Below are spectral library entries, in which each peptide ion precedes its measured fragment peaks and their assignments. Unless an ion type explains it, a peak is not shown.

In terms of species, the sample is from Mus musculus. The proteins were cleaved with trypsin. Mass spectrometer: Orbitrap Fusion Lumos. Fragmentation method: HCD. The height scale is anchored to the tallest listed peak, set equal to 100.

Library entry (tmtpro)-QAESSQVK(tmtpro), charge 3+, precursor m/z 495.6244
101.071 / 6 (immonium Q)
102.055 / 11 (immonium E)
147.076 / 3 (SS-CO internal)
157.061 / 4 (SS-H2O internal)
175.072 / 5 (SS internal)
198.087 / 2 (SQ-H2O internal)
201.087 / 5 (AE internal)
216.098 / 8 (SQ internal)
226.164 / 2 (y1 2+)
285.120 / 2 (SSQ-H2O internal)
303.130 / 2 (SSQ internal)
305.215 / 9 (intact tag)
405.279 / 2 (a1)
433.273 / 41 (b1)
451.321 / 100 (y1)
476.315 / 4 (a2)
487.285 / 7 (b2-NH3)
504.311 / 43 (b2)
550.389 / 51 (y2)
605.359 / 8 (a3)
633.354 / 49 (b3)
661.422 / 11 (y3-NH3)
678.448 / 5 (y3)
692.393 / 4 (a4)
702.375 / 13 (b4-H2O)
720.386 / 21 (b4)
779.422 / 2 (a5)
789.408 / 11 (b5-H2O)
807.419 / 7 (b5)
907.481 / 3 (a6)
917.466 / 4 (b6-H2O)
935.476 / 10 (b6)
Match probability: 99%

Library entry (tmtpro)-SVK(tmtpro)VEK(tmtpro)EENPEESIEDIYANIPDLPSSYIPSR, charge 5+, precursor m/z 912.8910
136.076 / 40 (immonium Y)
175.119 / 8 (y1)
185.092 / 10 (PS internal)
186.087 / 4 (AN internal)
201.123 / 4 (SI internal)
207.113 / 5 (YA-CO internal)
213.087 / 32 (PD internal)
227.102 / 5 (PE internal)
235.108 / 5 (YA internal)
305.215 / 4 (intact tag)
326.171 / 12 (IPD internal)
342.177 / 5 (y3-NH3)
349.151 / 8 (YAN internal)
356.145 / 5 (PEE internal)
358.161 / 5 (IED internal)
359.204 / 28 (y3)
435.188 / 5 (PSSY internal)
453.737 / 6 (y8 2+)
472.289 / 6 (y4)
614.710 / 6 (b8 3+)
615.046 / 8 (b8 3+ 13C)
635.352 / 5 (y5)
652.725 / 45 (b9 3+)
722.384 / 6 (y6)
728.088 / 15 (b11 3+)
771.103 / 26 (b12 3+)
800.115 / 25 (b13 3+)
809.416 / 8 (y7)
837.808 / 9 (b14 3+)
880.824 / 12 (b15 3+)
906.469 / 54 (y8)
919.166 / 100 (b16 3+)
921.566 / 8 (b8 2+)
956.862 / 9 (b17 3+)
957.194 / 18 (b17 3+ 13C)
978.583 / 19 (b9 2+)
1019.553 / 38 (y9)
1134.577 / 6 (y10)
1156.152 / 7 (b12 2+)
1213.617 / 5 (y11-H2O)
1231.632 / 92 (y11)
1378.243 / 4 (b16 2+)
Match probability: 99%

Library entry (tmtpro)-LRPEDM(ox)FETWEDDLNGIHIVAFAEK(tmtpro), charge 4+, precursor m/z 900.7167
110.071 / 100 (immonium H)
159.092 / 12 (immonium W)
223.155 / 26 (IH-CO internal)
251.150 / 19 (IH internal)
305.215 / 13 (intact tag)
451.320 / 44 (y1)
458.266 / 28 (b5 2+)
580.364 / 26 (y2)
651.401 / 50 (y3)
711.359 / 10 (b9-H2O 2+)
720.364 / 22 (b9 2+)
798.469 / 44 (y4)
813.405 / 17 (b10 2+)
840.400 / 44 (b18 3+)
869.507 / 74 (y5)
877.924 / 20 (b11 2+)
935.434 / 13 (b12 2+)
968.574 / 81 (y6)
992.950 / 78 (b13 2+)
1049.492 / 20 (b14 2+)
1081.661 / 15 (y7)
1106.522 / 15 (b15 2+)
1135.027 / 37 (b16 2+)
1191.563 / 14 (b17 2+)
1192.059 / 32 (b17 2+ 13C)
Match probability: 99%

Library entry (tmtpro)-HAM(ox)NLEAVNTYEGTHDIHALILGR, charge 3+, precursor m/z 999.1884
110.071 / 22 (immonium H)
175.119 / 20 (y1)
209.103 / 11 (HA internal)
215.114 / 8 (y2-NH3)
228.134 / 10 (NL internal)
232.141 / 20 (y2)
253.094 / 12 (HD internal)
305.214 / 8 (intact tag)
330.678 / 12 (b3 2+)
345.225 / 24 (y3)
387.698 / 66 (b4 2+)
411.163 / 9 (GTHD internal)
414.278 / 36 (a1)
435.271 / 9 (IHAL internal)
442.274 / 42 (b1)
444.241 / 42 (b5 2+)
458.309 / 23 (y4)
500.253 / 8 (b6-NH3 2+)
508.761 / 76 (b6 2+)
513.310 / 23 (b2)
535.275 / 12 (b7-H2O 2+)
544.280 / 63 (b7 2+)
571.393 / 32 (y5)
572.833 / 15 (y10 2+)
593.817 / 10 (b8 2+)
596.348 / 15 (b3-CH4SO)
642.430 / 46 (y6)
650.836 / 12 (b9 2+)
651.870 / 10 (y12 2+)
660.349 / 11 (b3)
710.392 / 12 (b4-CH4SO)
774.394 / 8 (b4)
779.489 / 47 (y7)
892.574 / 100 (y8)
952.520 / 13 (b6-CH4SO)
1007.604 / 47 (y9)
1016.518 / 13 (b6)
1023.553 / 15 (b7-CH4SO)
1087.557 / 13 (b7)
1122.629 / 16 (b8-CH4SO)
1144.663 / 28 (y10)
1302.736 / 34 (y12)
1431.775 / 16 (y13)
1594.822 / 17 (y14)
1809.921 / 15 (y16)
Match probability: 99%

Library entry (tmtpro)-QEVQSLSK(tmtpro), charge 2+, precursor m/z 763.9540
305.214 / 38 (intact tag)
405.278 / 16 (a1)
433.274 / 50 (b1)
451.321 / 59 (y1)
534.322 / 17 (a2)
538.353 / 66 (y2)
562.316 / 100 (b2)
633.390 / 20 (a3)
651.433 / 25 (y3)
661.385 / 72 (b3)
738.470 / 66 (y4)
754.948 / 15 (p-H2O 2+)
761.448 / 9 (a4)
789.445 / 69 (b4)
848.484 / 7 (a5)
849.501 / 25 (y5-NH3)
858.463 / 16 (b5-H2O)
866.526 / 37 (y5)
876.477 / 39 (b5)
961.564 / 15 (a6)
965.597 / 27 (y6)
971.550 / 29 (b6-H2O)
989.557 / 43 (b6)
1058.580 / 7 (b7-H2O)
1076.601 / 19 (b7)
1094.638 / 33 (y7)
Match probability: 99%